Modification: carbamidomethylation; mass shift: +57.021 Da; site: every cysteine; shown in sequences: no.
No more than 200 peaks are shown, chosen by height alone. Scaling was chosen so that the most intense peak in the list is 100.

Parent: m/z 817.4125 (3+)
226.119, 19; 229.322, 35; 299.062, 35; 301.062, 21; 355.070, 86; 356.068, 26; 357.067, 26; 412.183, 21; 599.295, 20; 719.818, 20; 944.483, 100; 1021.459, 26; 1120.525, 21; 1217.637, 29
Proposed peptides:
#1 PQGEVSFFEVLTTAPFSHELSK [probable, 90%]
Theoretical neutral mass: 2449.2165 Da
Share of listed intensity explained: 39%
Cleavages seen: 5 of 21
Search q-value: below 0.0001
Protein's organism: Caenorhabditis elegans
Precursor neutral mass: 2449.216 Da
Residues whose order the peaks leave open: P1-Q2, G3-E4, V5-E9, L11-A14, P15-K22
What each peak is:
944.483 y8
1021.459 b9
1120.525 b10
412.183 b4
226.119 b2

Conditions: Organism: Caenorhabditis elegans. The sample: material: whole animals, neuronal proteins labelled by TurboID; genotype: pan-neuronal pkc-1(A160E) gain of function; pan-neuronal TurboID; time: young adult; extract: streptavidin-enriched proteins, total peptides. Proteins were digested with trypsin. The instrument in this experiment was Q Exactive HF; ions were fragmented by HCD.